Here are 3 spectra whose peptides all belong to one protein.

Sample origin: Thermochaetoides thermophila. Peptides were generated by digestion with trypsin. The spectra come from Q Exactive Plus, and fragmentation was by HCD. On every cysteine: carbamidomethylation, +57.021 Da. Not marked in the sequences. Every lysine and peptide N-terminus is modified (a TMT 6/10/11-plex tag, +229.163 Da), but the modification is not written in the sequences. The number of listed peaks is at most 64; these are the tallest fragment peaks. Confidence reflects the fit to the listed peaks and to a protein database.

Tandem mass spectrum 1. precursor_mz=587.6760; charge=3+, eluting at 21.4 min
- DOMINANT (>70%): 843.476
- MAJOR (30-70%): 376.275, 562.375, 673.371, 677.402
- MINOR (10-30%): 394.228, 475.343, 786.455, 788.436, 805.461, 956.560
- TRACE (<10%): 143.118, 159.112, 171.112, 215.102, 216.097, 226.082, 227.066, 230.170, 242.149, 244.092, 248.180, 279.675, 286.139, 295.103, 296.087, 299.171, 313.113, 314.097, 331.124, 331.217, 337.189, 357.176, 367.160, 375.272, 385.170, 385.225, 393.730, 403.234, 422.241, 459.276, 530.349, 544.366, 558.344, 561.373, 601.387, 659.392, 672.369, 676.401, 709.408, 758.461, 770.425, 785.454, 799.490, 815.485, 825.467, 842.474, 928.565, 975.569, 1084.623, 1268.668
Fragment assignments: [(143.118, "internal LG-CO"), (171.112, "internal LG"), (215.102, "internal VD"), (216.097, "internal QD-CO"), (230.170, "cleaved tag"), (242.149, "internal IQ"), (244.092, "internal QD"), (286.139, "internal DLG"), (299.171, "internal GIQ"), (313.113, "internal QDS-H2O"), (331.124, "internal QDS"), (331.217, "b(1)"), (357.176, "internal IQD"), (376.275, "y(1)"), (394.228, "y(5)-H2O^2"), (403.234, "y(5)^2"), (459.276, "b(2)"), (475.343, "y(2)"), (530.349, "a(3)"), (544.366, "y(3)-H2O"), (558.344, "b(3)"), (562.375, "y(3)"), (659.392, "y(4)-H2O"), (673.371, "b(4)"), (677.402, "y(4)"), (758.461, "a(5)"), (786.455, "b(5)"), (788.436, "y(5)-NH3"), (805.461, "y(5)"), (815.485, "a(6)"), (825.467, "b(6)-H2O"), (843.476, "b(6)"), (928.565, "a(7)"), (956.560, "b(7)"), (975.569, "y(7)"), (1084.623, "b(8)"), (1268.668, "b(10)-H2O")]
Best match: TQVDLGIQDSVK (confident)

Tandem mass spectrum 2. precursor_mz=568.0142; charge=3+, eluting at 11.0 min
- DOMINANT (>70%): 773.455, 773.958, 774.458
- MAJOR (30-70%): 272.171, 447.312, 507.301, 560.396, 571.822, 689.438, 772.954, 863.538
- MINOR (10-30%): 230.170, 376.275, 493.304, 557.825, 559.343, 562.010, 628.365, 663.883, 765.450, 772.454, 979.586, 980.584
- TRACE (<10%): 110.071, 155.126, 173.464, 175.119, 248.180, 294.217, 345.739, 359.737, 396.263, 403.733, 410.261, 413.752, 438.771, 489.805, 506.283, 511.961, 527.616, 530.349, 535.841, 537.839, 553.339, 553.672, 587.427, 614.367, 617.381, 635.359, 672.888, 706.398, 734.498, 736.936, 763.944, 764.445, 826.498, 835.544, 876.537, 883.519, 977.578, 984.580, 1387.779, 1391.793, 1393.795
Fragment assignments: [(110.071, "Imm-H"), (230.170, "cleaved tag"), (294.217, "b(1)^2"), (359.737, "b(2)^2"), (376.275, "y(1)"), (410.261, "b(3)^2"), (413.752, "y(5)^2"), (438.771, "b(4)^2"), (447.312, "y(2)"), (507.301, "b(5)^2"), (560.396, "y(3)"), (562.010, "precursor-H2O^3"), (571.822, "b(6)^2"), (587.427, "b(1)"), (628.365, "b(7)^2"), (663.883, "b(8)^2"), (689.438, "y(4)"), (826.498, "y(5)"), (876.537, "b(4)"), (883.519, "y(6)")]
Best match: KMTGHELAK (confident)

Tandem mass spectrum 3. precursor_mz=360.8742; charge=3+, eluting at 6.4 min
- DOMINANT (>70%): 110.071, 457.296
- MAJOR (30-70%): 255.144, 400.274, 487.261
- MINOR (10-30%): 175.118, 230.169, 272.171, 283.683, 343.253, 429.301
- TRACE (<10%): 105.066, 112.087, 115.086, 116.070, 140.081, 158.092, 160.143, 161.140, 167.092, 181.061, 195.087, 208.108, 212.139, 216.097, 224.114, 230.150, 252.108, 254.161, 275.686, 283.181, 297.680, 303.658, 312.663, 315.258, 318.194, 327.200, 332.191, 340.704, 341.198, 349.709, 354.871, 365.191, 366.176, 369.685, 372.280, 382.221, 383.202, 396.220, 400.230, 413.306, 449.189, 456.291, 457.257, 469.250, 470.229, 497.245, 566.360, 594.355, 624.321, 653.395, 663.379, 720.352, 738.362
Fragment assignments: [(110.071, "Imm-H"), (112.087, "Imm-R-NH3"), (158.092, "y(1)-NH3"), (167.092, "internal GH-CO"), (175.118, "y(1)"), (195.087, "internal GH"), (216.097, "internal SQ"), (230.169, "cleaved tag"), (252.108, "internal GGH"), (254.161, "y(2)-H2O"), (255.144, "y(2)-NH3"), (272.171, "y(2)"), (297.680, "b(4)^2"), (303.658, "y(5)-H2O^2"), (312.663, "y(5)^2"), (315.258, "a(1)"), (332.191, "b(5)-H2O^2"), (341.198, "b(5)^2"), (343.253, "b(1)"), (354.871, "precursor-H2O^3"), (369.685, "y(7)^2"), (372.280, "a(2)"), (382.221, "y(3)-H2O"), (383.202, "y(3)-NH3"), (396.220, "b(6)-H2O^2"), (400.230, "y(3)"), (400.274, "b(2)"), (429.301, "a(3)"), (457.296, "b(3)"), (469.250, "y(4)-H2O"), (487.261, "y(4)"), (566.360, "a(4)"), (594.355, "b(4)"), (624.321, "y(5)"), (663.379, "b(5)-H2O"), (720.352, "y(7)-H2O"), (738.362, "y(7)")]
Best match: LGGHSQPR (confident)

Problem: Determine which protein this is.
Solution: fumarate reductase (NADH) (CTHT_0054940, G0SBV6, Chaetomium thermophilum).

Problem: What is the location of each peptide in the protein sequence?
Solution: TQVDLGIQDSVK (56-67), LGGHSQPR (114-121), KMTGHELAK (338-346).

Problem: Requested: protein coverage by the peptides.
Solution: They account for 29 of the protein's 624 residues (5%).